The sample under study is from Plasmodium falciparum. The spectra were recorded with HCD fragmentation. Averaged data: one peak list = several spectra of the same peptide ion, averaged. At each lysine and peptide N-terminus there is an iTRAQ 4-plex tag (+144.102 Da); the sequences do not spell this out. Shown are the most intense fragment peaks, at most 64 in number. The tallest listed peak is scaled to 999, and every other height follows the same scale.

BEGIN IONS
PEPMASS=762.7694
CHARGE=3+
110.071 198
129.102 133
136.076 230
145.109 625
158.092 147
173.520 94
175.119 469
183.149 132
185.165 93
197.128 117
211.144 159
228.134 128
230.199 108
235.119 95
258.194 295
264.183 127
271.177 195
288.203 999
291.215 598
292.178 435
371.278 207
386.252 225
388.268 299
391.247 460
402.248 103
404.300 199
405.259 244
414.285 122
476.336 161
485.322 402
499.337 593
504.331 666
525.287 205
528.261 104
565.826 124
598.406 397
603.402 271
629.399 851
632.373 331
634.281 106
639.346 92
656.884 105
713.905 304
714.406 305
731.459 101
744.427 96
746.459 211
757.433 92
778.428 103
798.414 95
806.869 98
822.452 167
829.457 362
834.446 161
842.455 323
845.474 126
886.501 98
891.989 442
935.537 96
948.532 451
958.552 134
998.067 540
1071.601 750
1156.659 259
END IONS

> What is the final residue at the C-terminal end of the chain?
Arginine, written R.

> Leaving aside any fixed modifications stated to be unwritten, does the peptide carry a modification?
No modifications to list.

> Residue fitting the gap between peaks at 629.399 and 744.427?
Subtraction gives 115.028, which matches the residue mass of aspartate (D) (115.027).

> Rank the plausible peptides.
- FVLVQENRPTLTDIVELR (prob. 0.99)

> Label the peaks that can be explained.
175.119	y1
288.203	y2
629.399	y5
744.427	y6
845.474	y7
958.552	y8
1156.659	y10
656.884	y11++
713.905	y12++
778.428	y13++
842.455	y14++
891.989	y15++
948.532	y16++
998.067	y17++
292.178	b1
391.247	b2
504.331	b3
603.402	b4
731.459	b5
565.826	b8++
829.457	b13++
935.537	b15++
158.092	y1-NH3
271.177	y2-NH3
264.183	a1
476.336	a3
228.134	internal VQ
528.261	internal QENR
145.109	cleaved tag
714.406	y12++ isotope

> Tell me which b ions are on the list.
b1, b2, b3, b4, b5, b8, b13 and b15.

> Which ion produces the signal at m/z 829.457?
At m/z 829.457: b13++, corresponding to the first 13 residues (FVLVQENRPTLTD), charge 2+.

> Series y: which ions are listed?
y1, y2, y5, y6, y7, y8, y10, y11, y12, y13, y14, y15, y16 and y17.